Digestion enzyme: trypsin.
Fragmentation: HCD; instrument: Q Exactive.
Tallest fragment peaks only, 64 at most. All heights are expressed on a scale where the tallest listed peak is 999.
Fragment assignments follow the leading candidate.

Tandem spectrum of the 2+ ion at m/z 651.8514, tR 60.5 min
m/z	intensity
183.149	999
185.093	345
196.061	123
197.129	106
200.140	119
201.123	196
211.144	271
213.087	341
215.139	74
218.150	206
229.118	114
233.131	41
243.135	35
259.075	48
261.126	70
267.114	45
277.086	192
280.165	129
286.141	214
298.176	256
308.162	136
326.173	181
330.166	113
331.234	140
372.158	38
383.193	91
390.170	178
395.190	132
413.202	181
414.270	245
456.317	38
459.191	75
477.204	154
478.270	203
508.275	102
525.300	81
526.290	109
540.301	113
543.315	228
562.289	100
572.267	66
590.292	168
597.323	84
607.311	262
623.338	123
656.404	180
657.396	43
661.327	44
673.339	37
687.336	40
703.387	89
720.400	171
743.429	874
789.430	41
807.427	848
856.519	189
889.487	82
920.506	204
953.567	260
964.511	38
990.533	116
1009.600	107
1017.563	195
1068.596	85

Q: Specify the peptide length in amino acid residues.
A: Residues: 12.

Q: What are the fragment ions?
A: 200.140: y2-H2O, 201.123: y2-NH3, 218.150: y2, 280.165: int(PIS-H2O), 286.141: b3, 298.176: int(PIS), 326.173: int(IDP), 330.166: int(SLE), 331.234: y3, 372.158: int(LEM[Oxidation]-H2O), 383.193: b4, 390.170: int(LEM[Oxidation]), 413.202: int(DPIS), 414.270: y4-CH4SO, 477.204: int(SLEM[Oxidation]), 478.270: y4, 540.301: int(PISLE), 543.315: y5-CH4SO, 590.292: y5-NH3, 607.311: y5, 623.338: y11 2+, 687.336: int(PISLEM[Oxidation]), 720.400: y6, 743.429: y7-CH4SO, 807.427: y7, 856.519: y8-CH4SO, 920.506: y8, 953.567: y9-CH4SO, 1017.563: y9, 1068.596: y10-CH4SO

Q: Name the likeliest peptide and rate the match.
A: GIDPISLEM[Oxidation]LAK (firm)

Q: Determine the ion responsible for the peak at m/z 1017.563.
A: The ion y9 accounts for m/z 1017.563: the last 9 residues (PISLEMLAK), charge 1+.

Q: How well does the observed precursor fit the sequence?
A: The theoretical m/z is 651.8523, which gives an error of -1.4 ppm.

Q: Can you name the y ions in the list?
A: y2, y3, y4, y5, y6, y7, y8, y9 and y11.

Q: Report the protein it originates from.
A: Chaperonin TCP20 (LMXM_13_1660, E9APJ0), residues 299 to 310.